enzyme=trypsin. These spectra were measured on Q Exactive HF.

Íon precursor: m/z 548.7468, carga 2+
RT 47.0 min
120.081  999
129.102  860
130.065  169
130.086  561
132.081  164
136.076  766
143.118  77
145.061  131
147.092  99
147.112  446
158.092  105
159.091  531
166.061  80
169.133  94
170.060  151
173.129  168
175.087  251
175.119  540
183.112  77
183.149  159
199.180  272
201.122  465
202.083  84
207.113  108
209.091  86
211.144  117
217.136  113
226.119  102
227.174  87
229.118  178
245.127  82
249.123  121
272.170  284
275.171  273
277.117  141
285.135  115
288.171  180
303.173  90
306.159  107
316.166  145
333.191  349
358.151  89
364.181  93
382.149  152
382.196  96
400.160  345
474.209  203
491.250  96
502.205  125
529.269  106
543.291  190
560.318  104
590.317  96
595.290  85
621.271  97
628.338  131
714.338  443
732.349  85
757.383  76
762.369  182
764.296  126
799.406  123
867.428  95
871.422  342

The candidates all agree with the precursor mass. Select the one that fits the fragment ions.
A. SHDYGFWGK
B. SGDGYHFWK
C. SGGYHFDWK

SGGYHFDWK, choice C. For the b and y ions, the match counts are 1 for A, 4 for B and 8 for C.

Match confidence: 0.99
Peak annotations: 120.081 -> imm F | 129.102 -> y1-H2O | 130.086 -> y1-NH3 | 136.076 -> imm Y | 145.061 -> b2 | 147.112 -> y1 | 159.091 -> imm W | 202.083 -> b3 | 316.166 -> y2-NH3 | 333.191 -> y2 | 358.151 -> int. GYH | 400.160 -> int. HFD | 474.209 -> a5 | 502.205 -> b5 | 595.290 -> y4 | 714.338 -> y5-H2O | 732.349 -> y5 | 764.296 -> b7